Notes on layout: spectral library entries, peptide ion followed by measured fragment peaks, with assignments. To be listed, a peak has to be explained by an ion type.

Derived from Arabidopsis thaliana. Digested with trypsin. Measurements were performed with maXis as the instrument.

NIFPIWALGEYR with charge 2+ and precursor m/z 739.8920
200.1375	4 "a2"
211.1439	3 "int. PI"
228.1333	17 "b2"
338.1814	5 "y2"
375.2018	12 "b3"
397.2205	6 "int. PIW"
468.2572	6 "int. PIWA"
472.2530	3 "b4"
524.2456	9 "y4"
552.7931	3 "y9++"
626.3283	12 "y10++"
637.3304	14 "y5"
708.3652	22 "y6"
894.4441	43 "y7"
1007.5281	13 "y8"
1104.5801	100 "y9"
1251.6493	31 "y10"
Estimated confidence: 0.99

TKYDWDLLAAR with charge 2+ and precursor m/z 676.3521
230.1474	14 "b2"
317.1912	9 "y3"
375.1992	6 "b3-H2O"
393.2111	14 "b3"
415.1958	6 "int. WDL"
530.2217	10 "int. DWDL"
543.3593	45 "y5"
658.3893	15 "y6"
694.3128	8 "b5"
844.4661	64 "y7"
959.4939	74 "y8"
1122.5557	100 "y9"
Estimated confidence: 0.99

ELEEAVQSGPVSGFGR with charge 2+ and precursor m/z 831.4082
243.1339	7 "b2"
330.1286	8 "int. EEA"
436.2321	10 "y4"
443.2129	7 "int. LEEA"
483.2094	10 "b4-H2O"
501.2185	9 "b4"
523.2589	25 "y5"
554.2422	18 "b5-H2O"
572.2546	31 "b5"
643.3287	9 "a6"
671.3203	12 "b6"
719.3825	21 "y7"
776.4032	50 "y8"
863.4310	52 "y9"
973.4832	10 "y10-H2O"
974.4648	10 "y10-NH3"
991.4973	100 "y10"
1090.5636	41 "y11"
1161.5902	12 "y12"
Estimated confidence: 0.99

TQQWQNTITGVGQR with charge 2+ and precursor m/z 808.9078
303.1757	31 "y2"
358.1681	49 "b3"
360.1951	52 "y3"
516.2866	45 "y5"
617.3412	44 "y6"
730.4206	36 "y7"
814.4357	33 "y8-NH3"
831.4727	38 "y8"
945.5023	86 "y9"
1073.5680	58 "y10"
1259.6512	100 "y11"
Estimated confidence: 0.99